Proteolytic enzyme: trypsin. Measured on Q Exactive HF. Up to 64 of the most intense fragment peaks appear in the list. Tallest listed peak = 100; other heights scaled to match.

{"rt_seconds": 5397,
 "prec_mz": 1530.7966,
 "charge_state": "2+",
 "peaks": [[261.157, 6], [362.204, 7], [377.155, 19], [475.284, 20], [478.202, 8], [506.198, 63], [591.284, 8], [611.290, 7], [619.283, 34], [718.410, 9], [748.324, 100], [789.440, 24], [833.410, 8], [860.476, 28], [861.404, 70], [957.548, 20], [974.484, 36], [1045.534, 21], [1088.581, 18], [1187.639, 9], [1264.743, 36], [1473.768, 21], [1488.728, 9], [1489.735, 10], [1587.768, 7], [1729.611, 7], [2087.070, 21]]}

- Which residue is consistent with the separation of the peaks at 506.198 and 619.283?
  The peaks are 113.085 apart, matching leucine or isoleucine (L/I) with residue mass 113.084.

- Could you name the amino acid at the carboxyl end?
  Lysine, written K.

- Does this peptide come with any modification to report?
  Yes - cyclisation to pyroglutamate on the N-terminus.

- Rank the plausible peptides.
  #1 (pyro)-QQHEIELIASENIVSQAVLDAAGSVLTNK: very high

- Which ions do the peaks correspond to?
  261.16,y2+
362.20,y3+
475.28,y4+
718.41,y7+
789.44,y8+
860.48,y9+
1088.58,y11+
1187.64,y12+
1473.77,y15+
2087.07,y21+
377.16,b3+
506.20,b4+
619.28,b5+
748.32,b6+
861.40,b7+
974.48,b8+
1045.53,b9+
1488.73,b13+
1587.77,b14+
478.20,a4+
591.28,a5+
833.41,a7+
1489.74,b13+ iso1

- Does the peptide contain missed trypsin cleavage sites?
  Zero missed sites.